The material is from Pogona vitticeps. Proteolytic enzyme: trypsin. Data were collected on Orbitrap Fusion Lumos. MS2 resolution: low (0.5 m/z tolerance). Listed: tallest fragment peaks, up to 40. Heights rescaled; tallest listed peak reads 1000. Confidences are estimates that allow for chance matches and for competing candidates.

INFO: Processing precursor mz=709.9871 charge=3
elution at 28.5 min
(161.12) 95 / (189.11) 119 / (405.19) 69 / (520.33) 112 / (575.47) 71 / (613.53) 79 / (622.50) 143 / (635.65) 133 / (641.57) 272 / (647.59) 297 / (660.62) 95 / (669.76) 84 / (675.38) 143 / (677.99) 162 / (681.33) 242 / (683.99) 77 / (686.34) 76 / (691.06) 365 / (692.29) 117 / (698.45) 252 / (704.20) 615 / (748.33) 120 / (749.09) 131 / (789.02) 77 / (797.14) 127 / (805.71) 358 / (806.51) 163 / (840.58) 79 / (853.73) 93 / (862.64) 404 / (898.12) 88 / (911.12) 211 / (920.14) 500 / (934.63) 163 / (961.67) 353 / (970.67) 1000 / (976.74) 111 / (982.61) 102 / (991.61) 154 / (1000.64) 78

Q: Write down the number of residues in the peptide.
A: Residue count: 18.

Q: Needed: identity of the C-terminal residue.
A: Lysine [K].

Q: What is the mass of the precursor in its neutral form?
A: The neutral mass is 2126.939 Da, from (m/z − 1.00728) × 3.

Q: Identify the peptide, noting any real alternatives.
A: STTDLDDHHSNRNDMKNK (0.99)

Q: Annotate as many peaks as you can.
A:
- a2, 161.12
- b2, 189.11
- b4, 405.19
- y4, 520.33
- y14+++, 575.47
- y10++, 622.50
- y16+++, 647.59
- b12-H2O++ or y17+++, 681.33
- y11++, 691.06
- precursor-H2O+++, 704.20
- b7 or y12++, 748.33
- y13++, 805.71
- y14++, 862.64
- y15-H2O++, 911.12
- y15++, 920.14
- b16++, 934.63
- y16-H2O++, 961.67
- y16++, 970.67
- b17-H2O++, 982.61
- b17++, 991.61

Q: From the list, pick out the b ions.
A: b2, b4, b16 and b17.

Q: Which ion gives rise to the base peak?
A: Identity of m/z 970.67: y16++ - the last 16 residues (TDLDDHHSNRNDMKNK), charge 2+.